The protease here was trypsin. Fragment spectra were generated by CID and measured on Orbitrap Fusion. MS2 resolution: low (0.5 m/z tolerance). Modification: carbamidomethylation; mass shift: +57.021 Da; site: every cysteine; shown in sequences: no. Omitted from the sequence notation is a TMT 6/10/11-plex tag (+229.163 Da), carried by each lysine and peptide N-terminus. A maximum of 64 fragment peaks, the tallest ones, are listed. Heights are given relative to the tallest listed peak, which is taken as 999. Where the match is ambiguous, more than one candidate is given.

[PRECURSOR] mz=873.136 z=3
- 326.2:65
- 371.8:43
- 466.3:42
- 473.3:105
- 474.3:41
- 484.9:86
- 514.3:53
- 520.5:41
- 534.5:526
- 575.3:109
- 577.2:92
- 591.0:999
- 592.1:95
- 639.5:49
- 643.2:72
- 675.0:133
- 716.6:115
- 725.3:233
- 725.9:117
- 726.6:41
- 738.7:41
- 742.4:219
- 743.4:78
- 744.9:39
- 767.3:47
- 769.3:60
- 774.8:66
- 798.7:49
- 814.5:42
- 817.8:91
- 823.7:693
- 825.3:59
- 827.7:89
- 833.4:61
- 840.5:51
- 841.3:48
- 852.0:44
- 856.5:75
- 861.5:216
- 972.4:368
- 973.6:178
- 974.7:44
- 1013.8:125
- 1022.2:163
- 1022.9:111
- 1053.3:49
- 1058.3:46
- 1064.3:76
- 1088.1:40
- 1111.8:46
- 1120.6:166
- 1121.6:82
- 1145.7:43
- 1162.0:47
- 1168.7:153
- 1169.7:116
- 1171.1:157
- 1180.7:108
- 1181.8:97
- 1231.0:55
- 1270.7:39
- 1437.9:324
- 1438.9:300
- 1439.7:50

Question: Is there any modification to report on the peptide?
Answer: Modifications to report: none.

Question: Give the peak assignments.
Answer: {"371.8": "b(4)++", "484.9": "b(6)++", "514.3": "b(2)", "534.5": "b(7)++", "575.3": "y(5)", "591.0": "b(8)++", "639.5": "b(9)++", "643.2": "b(3)", "675.0": "b(10)++", "716.6": "b(11)-H2O++", "725.3": "b(11)++", "742.4": "b(4)", "743.4": "b(4) M+1", "814.5": "b(13)-H2O++", "823.7": "b(13)++", "972.4": "y(9)", "973.6": "y(9) M+1", "1022.2": "b(17)++", "1120.6": "b(19)++", "1168.7": "y(11)", "1169.7": "y(11) M+1", "1171.1": "b(20)++", "1180.7": "b(8)", "1181.8": "b(8) M+1", "1437.9": "y(14)", "1438.9": "y(14) M+1"}

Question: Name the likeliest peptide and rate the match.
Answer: FHEVPEVIPATPVPAQTPVTQM 99%

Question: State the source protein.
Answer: Fe-hydrogenase (PAPYR_6388, A0ABQ8UFD4), residues 590 to 611.

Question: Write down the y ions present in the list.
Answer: y5, y9, y11 and y14.

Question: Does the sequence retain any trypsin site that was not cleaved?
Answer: Missed sites: 0.